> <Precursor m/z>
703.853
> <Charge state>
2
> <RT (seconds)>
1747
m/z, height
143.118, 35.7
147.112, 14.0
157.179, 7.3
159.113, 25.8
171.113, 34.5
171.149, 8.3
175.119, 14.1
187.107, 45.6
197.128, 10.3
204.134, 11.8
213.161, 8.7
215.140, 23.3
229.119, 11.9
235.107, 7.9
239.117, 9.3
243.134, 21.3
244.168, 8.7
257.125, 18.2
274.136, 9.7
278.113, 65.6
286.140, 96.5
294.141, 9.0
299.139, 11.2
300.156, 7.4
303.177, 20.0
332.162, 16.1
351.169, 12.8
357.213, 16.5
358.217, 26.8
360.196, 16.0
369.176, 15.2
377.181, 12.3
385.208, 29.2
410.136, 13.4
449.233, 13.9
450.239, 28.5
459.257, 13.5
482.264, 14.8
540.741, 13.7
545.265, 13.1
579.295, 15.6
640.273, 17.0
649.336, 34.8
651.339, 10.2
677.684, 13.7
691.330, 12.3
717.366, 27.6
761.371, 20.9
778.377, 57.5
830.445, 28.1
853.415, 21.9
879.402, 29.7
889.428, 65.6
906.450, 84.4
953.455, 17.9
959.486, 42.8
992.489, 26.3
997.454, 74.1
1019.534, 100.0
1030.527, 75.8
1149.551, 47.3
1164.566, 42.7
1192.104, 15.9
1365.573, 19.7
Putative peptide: YNVAELTQQGQR
Confidence in the match: very strong, 99%
Molecular formula: C59H95N19O21 | Backbone bonds with an ion: 8 of 11
Matched peaks: y1 = 175.119; b2 = 278.113; y2 = 303.177; y3 = 360.196; b3 = 377.181; y6 = 717.366; y7 = 830.445; y8 = 959.486; y9 = 1030.527

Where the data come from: organism=Arabidopsis thaliana. Digestion: trypsin.